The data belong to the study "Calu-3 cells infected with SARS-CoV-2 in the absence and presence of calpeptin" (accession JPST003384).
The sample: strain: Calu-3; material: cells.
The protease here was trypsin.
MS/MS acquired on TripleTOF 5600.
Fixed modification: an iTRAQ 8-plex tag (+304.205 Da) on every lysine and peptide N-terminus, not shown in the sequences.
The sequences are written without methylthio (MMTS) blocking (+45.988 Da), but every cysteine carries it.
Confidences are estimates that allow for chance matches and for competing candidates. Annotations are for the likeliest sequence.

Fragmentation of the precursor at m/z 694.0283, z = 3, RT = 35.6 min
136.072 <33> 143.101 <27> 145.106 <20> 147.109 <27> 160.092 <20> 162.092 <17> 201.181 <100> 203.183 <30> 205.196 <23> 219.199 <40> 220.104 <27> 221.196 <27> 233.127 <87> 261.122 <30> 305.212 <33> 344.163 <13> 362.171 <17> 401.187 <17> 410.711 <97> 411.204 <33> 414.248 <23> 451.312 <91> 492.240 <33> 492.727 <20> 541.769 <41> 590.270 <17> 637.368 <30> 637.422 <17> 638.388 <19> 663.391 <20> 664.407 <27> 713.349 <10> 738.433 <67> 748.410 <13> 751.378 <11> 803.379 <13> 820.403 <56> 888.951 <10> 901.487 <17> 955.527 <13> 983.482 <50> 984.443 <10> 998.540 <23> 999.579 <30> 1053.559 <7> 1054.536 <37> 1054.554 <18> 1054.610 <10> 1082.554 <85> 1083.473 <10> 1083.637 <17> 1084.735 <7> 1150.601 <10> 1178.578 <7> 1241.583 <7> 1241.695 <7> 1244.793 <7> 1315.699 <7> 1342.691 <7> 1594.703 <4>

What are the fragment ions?
y1 +K = 451.312, y4 +TGE = 738.433, y5 +Y = 901.487, y6 +P = 998.540, b4 = 820.403, b4++ = 410.711, b5 +Y = 983.482, b5++ = 492.240, b6 +V = 1082.554, b6++ = 541.769, b4-NH3 = 803.379, b9-H2O++ = 713.349, a6 = 1054.536, int. PYT = 362.171, intact tag = 305.212

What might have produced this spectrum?
DREDYVPYTGEK (0.99)

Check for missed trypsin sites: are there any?
missed=1; after R2.

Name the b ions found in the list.
b4, b5 and b6.

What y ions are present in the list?
y1, y4, y5 and y6.

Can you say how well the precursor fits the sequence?
The calculated m/z comes out at 694.0317, for an error of -5.0 ppm.